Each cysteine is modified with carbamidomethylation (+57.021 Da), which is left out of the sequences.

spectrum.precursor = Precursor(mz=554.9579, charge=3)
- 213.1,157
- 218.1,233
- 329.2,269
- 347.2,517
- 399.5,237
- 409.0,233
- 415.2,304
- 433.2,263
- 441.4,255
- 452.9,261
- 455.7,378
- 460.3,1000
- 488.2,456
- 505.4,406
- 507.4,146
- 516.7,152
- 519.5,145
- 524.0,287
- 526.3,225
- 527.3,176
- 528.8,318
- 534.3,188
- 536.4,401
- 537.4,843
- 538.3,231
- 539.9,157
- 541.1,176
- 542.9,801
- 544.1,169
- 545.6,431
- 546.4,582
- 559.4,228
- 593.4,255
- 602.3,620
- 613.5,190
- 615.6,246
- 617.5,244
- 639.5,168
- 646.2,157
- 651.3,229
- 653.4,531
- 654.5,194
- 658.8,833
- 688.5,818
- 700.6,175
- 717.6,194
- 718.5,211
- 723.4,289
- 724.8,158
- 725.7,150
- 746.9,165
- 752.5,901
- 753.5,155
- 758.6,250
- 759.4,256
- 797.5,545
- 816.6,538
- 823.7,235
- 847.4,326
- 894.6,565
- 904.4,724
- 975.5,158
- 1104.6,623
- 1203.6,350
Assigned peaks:
- 218.1: y2 +AK
- 347.2: y3 +E
- 460.3: y4 +L
- 559.4: y5 +V
- 688.5: y6 +E
- 816.6: y8 +GA
- 409.0: y8^2
- 524.0: y10^2 +TE
- 758.6: y15^2
- 433.2: b4
- 546.4: b5 +L
- 617.5: b6 +A
- 718.5: b7 +T
- 847.4: b8 +E
- 904.4: b9 +G
- 452.9: b9^2
- 975.5: b10 +A
- 488.2: b10^2
- 1104.6: b11 +E
- 1203.6: b12 +V
- 602.3: b12^2
- 658.8: b13^2 +L
- 723.4: b14^2 +E
- 329.2: y3-H2O
- 593.4: b12-H2O^2
- 415.2: b8-H2O^2 or b4-H2O
Leading candidate: FN(deam)GILATEGAEVLEAK, strong
Modifications: deamidation on N2; Calculated monoisotopic mass: 1661.8512 Da; Error: +0.4 ppm; Backbone bonds with an ion: 12 of 15; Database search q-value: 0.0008; Observed mass: 1661.852 Da; Stretches of unproven order: N2-I4, A15-K16

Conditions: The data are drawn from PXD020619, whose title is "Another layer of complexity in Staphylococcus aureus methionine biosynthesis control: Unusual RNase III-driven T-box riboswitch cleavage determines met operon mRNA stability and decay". The sample derives from Staphylococcus aureus subsp. aureus str. Newman. The study examines how a T-box riboswitch and RNase III/RNase J-mediated RNA decay control the methionine biosynthesis operon metICFE-mdh in Staphylococcus aureus. For proteomics, bacteria grown in chemically defined medium without methionine were given methionine and sampled over time, both for label-free protein quantification and for protein half-life determination by a SILAC-style heavy/light arginine and lysine medium switch. For digestion, trypsin was used. Precursor fragmentation: CID. Fragment m/z values are accurate only to about 0.5.